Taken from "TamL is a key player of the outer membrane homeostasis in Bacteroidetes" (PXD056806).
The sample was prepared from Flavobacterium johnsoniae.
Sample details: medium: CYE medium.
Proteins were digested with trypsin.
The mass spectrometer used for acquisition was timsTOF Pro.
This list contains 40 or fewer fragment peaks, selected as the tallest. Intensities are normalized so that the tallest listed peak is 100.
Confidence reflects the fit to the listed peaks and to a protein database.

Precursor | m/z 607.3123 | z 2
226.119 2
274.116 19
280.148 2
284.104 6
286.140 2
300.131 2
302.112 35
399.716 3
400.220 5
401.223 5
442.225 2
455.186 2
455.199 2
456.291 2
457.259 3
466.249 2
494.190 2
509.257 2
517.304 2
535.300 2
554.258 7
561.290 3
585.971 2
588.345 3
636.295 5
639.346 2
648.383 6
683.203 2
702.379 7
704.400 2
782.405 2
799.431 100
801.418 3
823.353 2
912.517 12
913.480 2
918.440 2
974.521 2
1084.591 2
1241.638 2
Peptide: DWLPNAGDVVK, probability 99%
Mods: none
Chemical formula: C55H84N14O17
Mass error: -3.2 ppm
Marked peaks: 517.304 (y5) | 702.379 (y7) | 799.431 (y8) | 400.220 (y8(2+)) | 912.517 (y9) | 302.112 (b2) | 782.405 (y8-NH3) | 284.104 (b2-H2O) | 274.116 (a2) | 455.186 (PNAGD internal) | 554.258 (PNAGDV internal)